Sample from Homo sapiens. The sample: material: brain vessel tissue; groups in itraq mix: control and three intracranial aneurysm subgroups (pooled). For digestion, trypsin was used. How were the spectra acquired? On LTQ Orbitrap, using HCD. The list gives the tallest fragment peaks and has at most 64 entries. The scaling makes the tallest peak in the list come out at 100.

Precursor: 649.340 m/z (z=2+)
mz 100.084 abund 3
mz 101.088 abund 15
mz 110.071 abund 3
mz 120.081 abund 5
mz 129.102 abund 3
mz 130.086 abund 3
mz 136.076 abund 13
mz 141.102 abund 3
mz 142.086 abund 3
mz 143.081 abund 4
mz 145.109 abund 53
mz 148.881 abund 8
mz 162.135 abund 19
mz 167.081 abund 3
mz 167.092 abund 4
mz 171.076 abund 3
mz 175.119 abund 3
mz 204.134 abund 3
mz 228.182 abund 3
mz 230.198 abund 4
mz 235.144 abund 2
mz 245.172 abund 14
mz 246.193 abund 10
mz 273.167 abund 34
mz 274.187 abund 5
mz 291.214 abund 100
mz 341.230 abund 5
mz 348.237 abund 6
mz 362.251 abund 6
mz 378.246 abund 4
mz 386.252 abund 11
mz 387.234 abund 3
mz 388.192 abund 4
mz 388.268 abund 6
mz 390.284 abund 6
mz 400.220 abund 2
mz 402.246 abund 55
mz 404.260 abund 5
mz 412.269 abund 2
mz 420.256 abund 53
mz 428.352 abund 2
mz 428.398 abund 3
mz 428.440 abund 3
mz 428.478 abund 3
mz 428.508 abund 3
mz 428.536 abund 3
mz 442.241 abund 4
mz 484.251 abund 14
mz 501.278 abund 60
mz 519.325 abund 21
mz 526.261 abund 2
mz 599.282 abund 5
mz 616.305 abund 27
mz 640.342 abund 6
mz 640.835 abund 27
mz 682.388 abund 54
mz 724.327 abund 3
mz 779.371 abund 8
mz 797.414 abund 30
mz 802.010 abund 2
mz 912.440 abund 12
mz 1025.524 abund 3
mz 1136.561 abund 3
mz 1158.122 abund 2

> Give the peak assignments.
291.21,y1
420.26,y2
519.33,y3
682.39,y4
797.41,y5
912.44,y6
1025.52,y7
273.17,b1
386.25,b2
501.28,b3
616.31,b4
779.37,b5
274.19,y1-NH3
402.25,y2-H2O
484.25,b3-NH3
599.28,b4-NH3
245.17,a1
640.34,precursor-H2O^2
640.84,precursor-NH3^2
136.08,imm. Y
145.11,whole tag

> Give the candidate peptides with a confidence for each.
{"[iTRAQ4plex]-QIN[Deamidated]DYVEK[iTRAQ4plex]": 0.90}

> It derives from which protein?
Alpha-1-antitrypsin (SERPINA1, P01009), residues 180 to 187.

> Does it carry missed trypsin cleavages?
No.

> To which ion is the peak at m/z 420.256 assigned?
m/z 420.256 is labelled y2, which refers to the last 2 residues (EK), charge 1+.